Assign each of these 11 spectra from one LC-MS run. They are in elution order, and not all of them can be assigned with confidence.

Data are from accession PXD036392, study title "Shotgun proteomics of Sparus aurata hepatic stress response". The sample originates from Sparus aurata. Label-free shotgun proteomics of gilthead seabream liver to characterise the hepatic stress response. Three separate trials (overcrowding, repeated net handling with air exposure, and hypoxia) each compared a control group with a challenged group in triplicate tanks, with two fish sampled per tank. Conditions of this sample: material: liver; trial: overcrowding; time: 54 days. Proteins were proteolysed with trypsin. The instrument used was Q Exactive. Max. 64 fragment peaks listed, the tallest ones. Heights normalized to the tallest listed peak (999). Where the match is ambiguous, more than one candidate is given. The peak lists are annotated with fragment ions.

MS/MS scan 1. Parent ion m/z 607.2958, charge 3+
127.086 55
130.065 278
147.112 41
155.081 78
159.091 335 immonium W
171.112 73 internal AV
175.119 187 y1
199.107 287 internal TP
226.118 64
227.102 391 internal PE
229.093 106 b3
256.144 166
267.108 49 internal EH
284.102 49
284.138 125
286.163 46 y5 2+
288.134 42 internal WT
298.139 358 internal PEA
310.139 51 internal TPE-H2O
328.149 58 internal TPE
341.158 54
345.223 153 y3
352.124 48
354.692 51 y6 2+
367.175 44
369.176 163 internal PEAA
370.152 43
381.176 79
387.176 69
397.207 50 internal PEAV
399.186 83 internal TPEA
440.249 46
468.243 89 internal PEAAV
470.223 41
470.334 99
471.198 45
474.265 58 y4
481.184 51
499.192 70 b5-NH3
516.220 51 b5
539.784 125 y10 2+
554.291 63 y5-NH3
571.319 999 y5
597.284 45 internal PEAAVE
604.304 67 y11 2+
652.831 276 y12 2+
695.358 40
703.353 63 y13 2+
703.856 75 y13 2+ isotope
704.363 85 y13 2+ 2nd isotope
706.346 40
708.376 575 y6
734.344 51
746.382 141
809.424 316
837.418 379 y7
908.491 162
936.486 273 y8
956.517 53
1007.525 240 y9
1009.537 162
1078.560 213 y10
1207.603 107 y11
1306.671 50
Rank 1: GGNWTPEAAVEHPEAVR (99%)

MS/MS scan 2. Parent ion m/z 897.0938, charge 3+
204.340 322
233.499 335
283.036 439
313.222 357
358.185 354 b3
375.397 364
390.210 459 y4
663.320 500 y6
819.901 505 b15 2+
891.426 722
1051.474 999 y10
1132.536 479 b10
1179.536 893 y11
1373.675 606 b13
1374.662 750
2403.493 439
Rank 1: NSRQPYAVSELAGHQTSAESWGTGR (90%)

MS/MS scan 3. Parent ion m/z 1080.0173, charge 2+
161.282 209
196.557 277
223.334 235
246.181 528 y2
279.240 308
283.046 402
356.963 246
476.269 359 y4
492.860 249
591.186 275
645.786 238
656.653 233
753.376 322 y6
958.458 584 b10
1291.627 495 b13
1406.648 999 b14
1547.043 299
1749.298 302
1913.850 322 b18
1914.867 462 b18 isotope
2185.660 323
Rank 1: ASGTGRELGEYGLDNYTEVK (90%)

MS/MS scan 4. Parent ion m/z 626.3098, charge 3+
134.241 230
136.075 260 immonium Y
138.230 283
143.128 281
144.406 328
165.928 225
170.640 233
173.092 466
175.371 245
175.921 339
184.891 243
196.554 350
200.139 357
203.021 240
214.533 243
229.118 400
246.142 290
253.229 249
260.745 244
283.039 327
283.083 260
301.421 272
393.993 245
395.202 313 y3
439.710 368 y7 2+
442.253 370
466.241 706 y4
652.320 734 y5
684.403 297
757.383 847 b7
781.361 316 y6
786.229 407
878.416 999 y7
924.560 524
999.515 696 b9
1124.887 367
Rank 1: GETARLEIEPEWAYGR (90%)

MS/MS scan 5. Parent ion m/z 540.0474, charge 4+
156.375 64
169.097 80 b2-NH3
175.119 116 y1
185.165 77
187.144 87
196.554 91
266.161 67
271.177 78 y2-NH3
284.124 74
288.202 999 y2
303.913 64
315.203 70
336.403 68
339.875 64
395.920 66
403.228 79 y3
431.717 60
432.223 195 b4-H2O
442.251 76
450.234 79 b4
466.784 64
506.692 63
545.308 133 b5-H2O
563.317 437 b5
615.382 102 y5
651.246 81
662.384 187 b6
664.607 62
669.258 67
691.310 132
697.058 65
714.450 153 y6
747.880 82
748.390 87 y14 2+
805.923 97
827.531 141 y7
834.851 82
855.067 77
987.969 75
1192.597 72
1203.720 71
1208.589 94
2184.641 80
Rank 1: KGYTLVSGGTDNHLVLVDLR (90%)

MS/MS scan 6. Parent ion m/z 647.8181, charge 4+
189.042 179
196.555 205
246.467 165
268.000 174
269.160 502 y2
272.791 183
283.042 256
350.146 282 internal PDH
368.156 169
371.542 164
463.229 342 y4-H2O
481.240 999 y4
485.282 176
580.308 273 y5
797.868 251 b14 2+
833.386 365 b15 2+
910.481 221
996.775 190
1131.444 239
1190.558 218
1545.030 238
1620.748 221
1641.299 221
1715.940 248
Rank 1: DKPENVDVDREPAEALETVPDHI (60%)

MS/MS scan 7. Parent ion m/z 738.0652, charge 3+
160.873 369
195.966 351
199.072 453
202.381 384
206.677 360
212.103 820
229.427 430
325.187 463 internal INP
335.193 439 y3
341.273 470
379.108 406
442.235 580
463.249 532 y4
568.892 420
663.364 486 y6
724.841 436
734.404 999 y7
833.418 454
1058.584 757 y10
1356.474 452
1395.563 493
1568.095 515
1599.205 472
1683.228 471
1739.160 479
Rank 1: EENIQTVLINPNIATVQTSK (90%)

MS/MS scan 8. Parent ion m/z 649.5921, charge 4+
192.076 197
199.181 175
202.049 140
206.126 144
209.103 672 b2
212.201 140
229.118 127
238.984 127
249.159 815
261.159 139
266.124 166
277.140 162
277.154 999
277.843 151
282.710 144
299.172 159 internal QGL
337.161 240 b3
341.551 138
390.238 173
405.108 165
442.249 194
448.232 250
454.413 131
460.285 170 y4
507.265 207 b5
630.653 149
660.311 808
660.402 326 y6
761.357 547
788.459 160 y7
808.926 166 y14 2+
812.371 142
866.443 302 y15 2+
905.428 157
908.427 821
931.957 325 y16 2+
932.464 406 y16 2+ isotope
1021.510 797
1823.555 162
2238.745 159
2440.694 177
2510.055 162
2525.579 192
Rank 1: AHQGLLLMDTTFRDAHQSLLATR (90%)

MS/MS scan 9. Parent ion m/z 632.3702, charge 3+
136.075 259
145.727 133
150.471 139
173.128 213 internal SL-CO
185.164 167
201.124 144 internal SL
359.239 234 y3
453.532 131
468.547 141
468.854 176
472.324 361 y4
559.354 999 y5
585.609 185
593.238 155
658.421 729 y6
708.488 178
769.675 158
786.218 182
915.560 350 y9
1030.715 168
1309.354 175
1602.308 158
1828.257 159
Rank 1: GKLPIVNEEGSLVSIIAR (90%)

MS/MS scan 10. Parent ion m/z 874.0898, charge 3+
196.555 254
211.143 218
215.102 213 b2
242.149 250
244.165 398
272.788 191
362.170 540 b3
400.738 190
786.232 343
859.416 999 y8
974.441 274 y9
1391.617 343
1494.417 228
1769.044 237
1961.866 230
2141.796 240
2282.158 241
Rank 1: VDFLQLMIDSQNNKDPSGVEQDK (60%)

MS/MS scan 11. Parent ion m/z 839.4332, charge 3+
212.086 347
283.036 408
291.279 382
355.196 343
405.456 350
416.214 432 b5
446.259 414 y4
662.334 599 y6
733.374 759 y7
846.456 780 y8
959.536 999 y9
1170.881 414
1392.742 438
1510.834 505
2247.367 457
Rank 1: GGTVTAANASGVSDGAAAVLIASEDALK (60%)